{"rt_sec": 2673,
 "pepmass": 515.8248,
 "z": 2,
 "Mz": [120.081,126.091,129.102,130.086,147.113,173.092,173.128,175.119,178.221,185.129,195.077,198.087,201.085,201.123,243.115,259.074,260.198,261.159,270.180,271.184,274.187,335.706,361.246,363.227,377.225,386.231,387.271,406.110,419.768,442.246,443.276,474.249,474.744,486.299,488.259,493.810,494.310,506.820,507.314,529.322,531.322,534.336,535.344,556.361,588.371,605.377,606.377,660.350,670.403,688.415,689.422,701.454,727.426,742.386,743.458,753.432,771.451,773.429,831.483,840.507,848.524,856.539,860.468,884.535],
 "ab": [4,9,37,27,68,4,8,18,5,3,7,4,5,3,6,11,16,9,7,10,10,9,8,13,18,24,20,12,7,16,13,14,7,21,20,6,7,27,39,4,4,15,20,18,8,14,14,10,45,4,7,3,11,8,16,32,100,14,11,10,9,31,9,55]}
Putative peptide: (+26.02)-RFLINTIK (highly likely, 85%); alternatively something else (less likely, 15%)
PTMs: an acetaldehyde adduct on the N-terminus | Calculated mass: 1029.6335 Da | Error: +1.5 ppm | Share of listed intensity explained: 57% | Measured neutral mass: 1029.635 Da | Residues the ladder does not order: none
Peak identities:
- 771.451: b6+
- 147.113: y1+
- 884.535: b7+
- 670.403: b5+
- 507.314: p-NH3++
- 129.102: y1-H2O+
- 856.539: a7+
- 506.820: p-H2O++
- 130.086: y1-NH3+
- 386.231: b6++
- 377.225: b6-H2O++
- 556.361: b4+
- 260.198: y2+
- 743.458: a6+
- 443.276: b3+
- 335.706: b5++
- 848.524: y7+
- 261.159: internal-FL
- 361.246: y3+
- 588.371: y5+
- 120.081: imm. F
- 701.454: y6+

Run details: Conditions of this sample: run type: standard; material: synthetic tryptic peptide pool. MS2 spectra: HCD, acquired on Orbitrap Fusion ETD. Material: synthetic peptides.